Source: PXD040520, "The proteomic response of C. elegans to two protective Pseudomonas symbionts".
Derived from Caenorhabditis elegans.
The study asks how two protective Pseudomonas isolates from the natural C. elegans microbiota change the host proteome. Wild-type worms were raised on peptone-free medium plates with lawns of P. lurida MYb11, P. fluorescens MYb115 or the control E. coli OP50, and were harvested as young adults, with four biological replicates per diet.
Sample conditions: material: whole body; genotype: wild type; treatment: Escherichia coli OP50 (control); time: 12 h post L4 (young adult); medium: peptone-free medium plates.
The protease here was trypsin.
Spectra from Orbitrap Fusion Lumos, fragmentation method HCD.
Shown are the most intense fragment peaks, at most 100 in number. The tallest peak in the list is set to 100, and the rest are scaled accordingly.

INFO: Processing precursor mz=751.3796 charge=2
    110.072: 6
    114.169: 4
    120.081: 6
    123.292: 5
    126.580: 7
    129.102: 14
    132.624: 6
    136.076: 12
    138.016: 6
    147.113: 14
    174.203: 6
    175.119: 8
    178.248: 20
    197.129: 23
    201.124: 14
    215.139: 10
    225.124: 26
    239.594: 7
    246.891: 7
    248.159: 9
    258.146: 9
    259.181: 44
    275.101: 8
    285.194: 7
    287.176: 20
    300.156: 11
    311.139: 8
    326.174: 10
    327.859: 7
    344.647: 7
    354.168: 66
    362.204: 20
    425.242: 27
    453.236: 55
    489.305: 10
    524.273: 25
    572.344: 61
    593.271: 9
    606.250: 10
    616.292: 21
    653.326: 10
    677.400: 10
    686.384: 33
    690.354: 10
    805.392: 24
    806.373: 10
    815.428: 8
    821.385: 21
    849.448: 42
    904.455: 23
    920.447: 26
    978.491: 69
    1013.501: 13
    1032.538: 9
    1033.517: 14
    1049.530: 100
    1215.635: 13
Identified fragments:
m/z 129.102: y1-H2O
m/z 136.076: imm(Y)
m/z 147.113: y1
m/z 197.129: a2
m/z 201.124: internal LS
m/z 225.124: b2
m/z 258.146: y2-NH3
m/z 300.156: internal EVA
m/z 326.174: a3
m/z 354.168: b3
m/z 362.204: y3
m/z 425.242: a4
m/z 453.236: b4
m/z 524.273: b5
m/z 572.344: y5
m/z 686.384: y6
m/z 849.448: y7
m/z 978.491: y8
m/z 1049.530: y9
Candidates, best first:
#1 [Gln->pyro-Glu]-QIEVAEYNPLSQK: secure
Formula: C67H104N16O23 | Calculated monoisotopic mass: 1500.7460 Da | Precursor error: -0.9 ppm | Backbone bonds with an ion: 9 of 12 | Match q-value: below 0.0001